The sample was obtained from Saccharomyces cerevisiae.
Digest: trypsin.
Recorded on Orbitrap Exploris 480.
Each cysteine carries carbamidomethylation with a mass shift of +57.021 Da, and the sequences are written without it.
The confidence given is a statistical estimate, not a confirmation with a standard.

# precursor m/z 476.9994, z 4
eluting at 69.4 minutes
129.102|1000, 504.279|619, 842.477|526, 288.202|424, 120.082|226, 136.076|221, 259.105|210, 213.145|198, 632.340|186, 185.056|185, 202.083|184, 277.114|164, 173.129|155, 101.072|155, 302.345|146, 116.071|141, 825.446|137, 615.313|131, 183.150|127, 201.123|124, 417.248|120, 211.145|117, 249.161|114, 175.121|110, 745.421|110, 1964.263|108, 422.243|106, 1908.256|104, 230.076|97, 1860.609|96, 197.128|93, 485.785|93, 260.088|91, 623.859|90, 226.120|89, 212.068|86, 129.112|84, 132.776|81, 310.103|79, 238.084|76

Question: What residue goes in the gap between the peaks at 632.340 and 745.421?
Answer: Gap of 113.081 observed, consistent with residue mass 113.084 for leucine or isoleucine (L/I).

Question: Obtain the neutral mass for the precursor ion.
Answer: From (m/z − 1.00728) × 4 we get 1903.968 Da.

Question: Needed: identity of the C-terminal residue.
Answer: Arginine, symbol R.

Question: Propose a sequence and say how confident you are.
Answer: DNADDKYIKPLQSEIR [99%]

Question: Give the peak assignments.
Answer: Imm-Q (101.072); Imm-R (129.112); Imm-Y (136.076); y1 (175.121); int(PL-CO) (183.150); a2 (202.083); int(PL) (211.145); b2-H2O (212.068); b2 (230.076); y2 (288.202); y3 (417.248); y8^2 (485.785); y4 (504.279); y5-NH3 (615.313); y10^2 (623.859); y5 (632.340); y6 (745.421); y7-NH3 (825.446); y7 (842.477)

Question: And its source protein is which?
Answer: Probable dolichyl-phosphate-mannose--protein mannosyltransferase 7 (PMT7, Q06644), residues 428 to 443.